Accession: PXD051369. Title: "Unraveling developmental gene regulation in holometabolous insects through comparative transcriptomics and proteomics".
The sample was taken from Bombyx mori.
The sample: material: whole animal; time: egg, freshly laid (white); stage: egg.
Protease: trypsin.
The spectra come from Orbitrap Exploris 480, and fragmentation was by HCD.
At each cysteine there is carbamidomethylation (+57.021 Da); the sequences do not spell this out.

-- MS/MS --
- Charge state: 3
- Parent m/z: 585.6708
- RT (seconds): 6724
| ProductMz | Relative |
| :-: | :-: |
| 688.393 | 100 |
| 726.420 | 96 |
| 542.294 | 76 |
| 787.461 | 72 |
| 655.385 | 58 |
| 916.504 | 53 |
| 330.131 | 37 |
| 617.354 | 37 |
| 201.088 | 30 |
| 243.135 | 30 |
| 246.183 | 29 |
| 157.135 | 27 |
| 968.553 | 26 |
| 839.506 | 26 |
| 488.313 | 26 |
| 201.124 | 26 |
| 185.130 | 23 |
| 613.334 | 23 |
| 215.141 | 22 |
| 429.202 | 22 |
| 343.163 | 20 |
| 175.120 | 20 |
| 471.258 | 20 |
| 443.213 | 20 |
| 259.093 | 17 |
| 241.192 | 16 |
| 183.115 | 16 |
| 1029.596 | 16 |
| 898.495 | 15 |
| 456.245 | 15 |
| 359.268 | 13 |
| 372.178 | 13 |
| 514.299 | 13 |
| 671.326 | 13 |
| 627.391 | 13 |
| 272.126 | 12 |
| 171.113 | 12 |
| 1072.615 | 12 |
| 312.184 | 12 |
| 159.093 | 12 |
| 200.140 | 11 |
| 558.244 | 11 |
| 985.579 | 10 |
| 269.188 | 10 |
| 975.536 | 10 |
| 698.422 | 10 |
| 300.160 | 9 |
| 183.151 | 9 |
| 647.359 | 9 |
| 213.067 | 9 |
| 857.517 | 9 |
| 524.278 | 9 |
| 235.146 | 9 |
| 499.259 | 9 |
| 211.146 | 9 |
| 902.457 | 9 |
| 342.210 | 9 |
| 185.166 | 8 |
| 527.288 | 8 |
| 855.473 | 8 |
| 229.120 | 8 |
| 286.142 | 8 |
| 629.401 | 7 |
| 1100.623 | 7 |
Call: AKAEAAIALEVAEEIVK
Estimated confidence: 0.99
Error: +4.6 ppm; Bonds covered: 12 of 16; Protein: F-ATPase delta subunit (100101165, Q1HQ34); Position in protein: 141-157; Taxon: Bombyx mori; Observed mass: 1753.991 Da; Stretches of unproven order: A1-K2, A3-A5, V16-K17
Fragment ions: 157.135 (int(AI-CO)); 171.113 (int(VA)); 183.115 (b2-NH3); 185.130 (int(AI)); 200.140 (b2); 201.088 (int(AE)); 201.124 (int(EV-CO)); 215.141 (int(LE-CO)); 229.120 (int(EV)); 243.135 (int(LE)); 246.183 (y2); 259.093 (int(EE)); 272.126 (int(AEA)); 300.160 (int(EVA)); 330.131 (int(AEE)); 343.163 (int(AEAA)); 359.268 (y3); 372.178 (int(EEI)); 429.202 (int(EVAE)); 471.258 (b5); 488.313 (y4); 514.299 (a6); 524.278 (b6-H2O); 542.294 (b6); 617.354 (y5); 627.391 (a7); 655.385 (b7); 688.393 (y6); 698.422 (a8); 726.420 (b8); 787.461 (y7); 839.506 (b9); 898.495 (y8-H2O); 916.504 (y8); 968.553 (b10); 1029.596 (y9); 1100.623 (y10)